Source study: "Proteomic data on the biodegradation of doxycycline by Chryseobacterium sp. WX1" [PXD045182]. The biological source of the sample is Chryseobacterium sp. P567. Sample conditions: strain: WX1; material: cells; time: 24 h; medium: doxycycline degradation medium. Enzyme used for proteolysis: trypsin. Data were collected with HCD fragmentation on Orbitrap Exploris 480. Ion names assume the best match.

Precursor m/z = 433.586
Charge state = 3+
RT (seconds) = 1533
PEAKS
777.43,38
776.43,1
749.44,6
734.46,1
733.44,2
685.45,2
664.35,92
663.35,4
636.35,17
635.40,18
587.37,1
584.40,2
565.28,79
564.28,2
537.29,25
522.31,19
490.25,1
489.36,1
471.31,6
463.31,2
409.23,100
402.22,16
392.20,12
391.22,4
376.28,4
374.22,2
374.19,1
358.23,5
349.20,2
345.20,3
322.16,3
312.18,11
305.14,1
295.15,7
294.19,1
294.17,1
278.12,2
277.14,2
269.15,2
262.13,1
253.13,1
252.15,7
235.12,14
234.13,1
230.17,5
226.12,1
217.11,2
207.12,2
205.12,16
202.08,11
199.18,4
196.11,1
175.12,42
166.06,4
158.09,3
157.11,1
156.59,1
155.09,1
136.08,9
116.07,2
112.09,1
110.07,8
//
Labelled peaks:
imm H	110.07
imm R-17	112.09
imm Y	136.08
y2^2	156.59
y1-18	157.11
y1-17	158.09
y1	175.12
y3^2	205.12
int PH-28	207.12
tag ion	230.17
int PH	235.12
y2-18	294.17
y2-17	295.15
y2	312.18
b1	345.20
a2	374.22
y3-18	391.22
y3-17	392.20
b2	402.22
y3	409.23
y4	522.31
a3	537.29
b3	565.28
y5	635.40
a4	636.35
b4	664.35
y6	734.46
a5	749.44
b5	777.43
Candidate: (tmt)-DGYVLIPHR
Probability correct: 0.99
PTMs: a TMT 6/10/11-plex tag on the N-terminus | Elemental formula: C57[13C]4H96N15[15N]O15 | Bond coverage: 8 of 8 | Protein: Endolytic murein transglycosylase (mltG, A0A411DM23) | Protein positions: 35-43 | Order not fixed by the main ion series: none